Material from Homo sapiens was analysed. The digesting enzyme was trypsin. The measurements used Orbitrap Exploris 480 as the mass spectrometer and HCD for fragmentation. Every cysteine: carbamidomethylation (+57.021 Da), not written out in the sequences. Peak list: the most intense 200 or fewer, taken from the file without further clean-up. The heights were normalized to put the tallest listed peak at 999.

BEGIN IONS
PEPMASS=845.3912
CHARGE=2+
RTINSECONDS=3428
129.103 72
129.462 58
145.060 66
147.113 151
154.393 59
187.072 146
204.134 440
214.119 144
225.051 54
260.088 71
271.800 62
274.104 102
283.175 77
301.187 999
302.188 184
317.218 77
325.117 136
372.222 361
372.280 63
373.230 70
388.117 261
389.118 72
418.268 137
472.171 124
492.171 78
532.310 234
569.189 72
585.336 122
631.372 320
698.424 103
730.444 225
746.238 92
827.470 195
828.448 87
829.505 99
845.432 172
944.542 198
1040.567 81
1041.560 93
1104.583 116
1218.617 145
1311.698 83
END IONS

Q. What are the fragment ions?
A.
y1	147.113
y2	204.134
y3	317.218
y4	418.268
y5	532.310
y6	631.372
y7	730.444
y8	829.505
y9	944.542
y10	1104.583
y11	1218.617
b5	472.171
b7	746.238
y1-H2O	129.103
b4-H2O	325.117
b6-NH3	569.189
int(SG)	145.060
int(GE)	187.072
int(VN)	214.119
int(SGE)	274.104

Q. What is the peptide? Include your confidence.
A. (pyro)-QSSGENCDVVVNTLGK (99%)
Likely co-fragmented peptide: EEM(ox)SQLTGQNSGDVNVEINVAPGK/3 at m/z 844.73, with y3 301.187, y4 372.222, y6 585.336, y7 698.424, y13 1311.698